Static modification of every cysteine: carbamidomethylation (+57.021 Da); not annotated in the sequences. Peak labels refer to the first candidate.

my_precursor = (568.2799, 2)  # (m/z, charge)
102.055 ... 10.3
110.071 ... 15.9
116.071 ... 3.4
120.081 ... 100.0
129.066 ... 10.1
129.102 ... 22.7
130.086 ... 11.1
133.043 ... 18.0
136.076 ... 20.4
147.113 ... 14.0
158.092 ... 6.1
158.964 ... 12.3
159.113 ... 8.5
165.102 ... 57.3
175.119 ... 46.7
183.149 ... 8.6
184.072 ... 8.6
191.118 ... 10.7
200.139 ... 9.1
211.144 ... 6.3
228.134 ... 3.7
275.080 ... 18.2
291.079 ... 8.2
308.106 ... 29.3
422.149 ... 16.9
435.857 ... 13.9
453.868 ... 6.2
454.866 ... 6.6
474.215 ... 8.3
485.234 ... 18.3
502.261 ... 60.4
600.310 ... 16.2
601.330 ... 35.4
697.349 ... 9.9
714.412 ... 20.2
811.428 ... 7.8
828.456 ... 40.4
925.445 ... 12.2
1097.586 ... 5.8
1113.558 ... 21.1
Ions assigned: y_1 175.119 | y_4 502.261 | y_5 601.330 | y_6 714.412 | y_7 828.456 | b_2 308.106 | b_3 422.149 | y_1-NH3 158.092 | y_4-NH3 485.234 | y_7-NH3 811.428 | int. NI-CO 200.139 | int. NI 228.134 | int. CN 275.080 | imm(E) 102.055 | imm(F) 120.081 | imm(C(cam)) 133.043
Peptide: FCNIVPTER [confident]
Elemental formula: C49H78N14O15S | Mass error: -3.5 ppm | Explained intensity: 58% | Bonds covered: 5 of 8 | Protein match: Hepatocyte growth factor activator serine protease (Hgfac, F7ELL4) | Neutral mass: 1134.545 Da | Residues the ladder does not order: F1-C2, P6-E8

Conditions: The sample was taken from Rattus norvegicus. Experimental condition: method: nanoLC-MS/MS, data-dependent acquisition, label-free. enzyme=trypsin.